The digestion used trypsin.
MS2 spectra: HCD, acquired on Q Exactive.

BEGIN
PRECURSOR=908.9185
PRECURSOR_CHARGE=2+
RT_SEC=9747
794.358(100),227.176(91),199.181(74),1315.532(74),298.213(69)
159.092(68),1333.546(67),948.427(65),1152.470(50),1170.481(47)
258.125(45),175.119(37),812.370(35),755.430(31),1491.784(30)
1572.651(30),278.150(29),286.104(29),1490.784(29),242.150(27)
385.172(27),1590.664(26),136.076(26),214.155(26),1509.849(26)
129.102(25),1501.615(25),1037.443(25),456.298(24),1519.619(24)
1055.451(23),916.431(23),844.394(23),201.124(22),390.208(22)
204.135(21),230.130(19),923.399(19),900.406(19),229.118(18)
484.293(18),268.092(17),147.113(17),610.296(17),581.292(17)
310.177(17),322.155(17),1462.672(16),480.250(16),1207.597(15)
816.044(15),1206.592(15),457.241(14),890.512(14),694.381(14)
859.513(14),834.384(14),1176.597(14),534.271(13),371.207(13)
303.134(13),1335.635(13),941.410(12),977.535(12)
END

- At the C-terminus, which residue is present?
  Arginine, symbol R.

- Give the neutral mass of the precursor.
  By the relation M = (m/z − 1.00728) × 2, M is 1815.822 Da.

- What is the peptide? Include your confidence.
  ILAWYDNEW[+15.9949]GYSQR
How sure: 90%

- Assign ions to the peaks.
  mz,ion
136.076,Y immonium
159.092,W immonium
175.119,y1
199.181,a2
227.176,b2
230.130,int(AW-CO)
258.125,int(AW)
298.213,b3
371.207,int(LAW)
390.208,y3
456.298,a4
484.293,b4
534.271,int(LAWY)
610.296,y5
794.358,y6-H2O
812.370,y6
900.406,parent-NH3++
923.399,y7-H2O
941.410,y7
1037.443,y8-H2O
1055.451,y8
1152.470,y9-H2O
1170.481,y9
1315.532,y10-H2O
1333.546,y10
1501.615,y11-H2O
1519.619,y11
1572.651,y12-H2O
1590.664,y12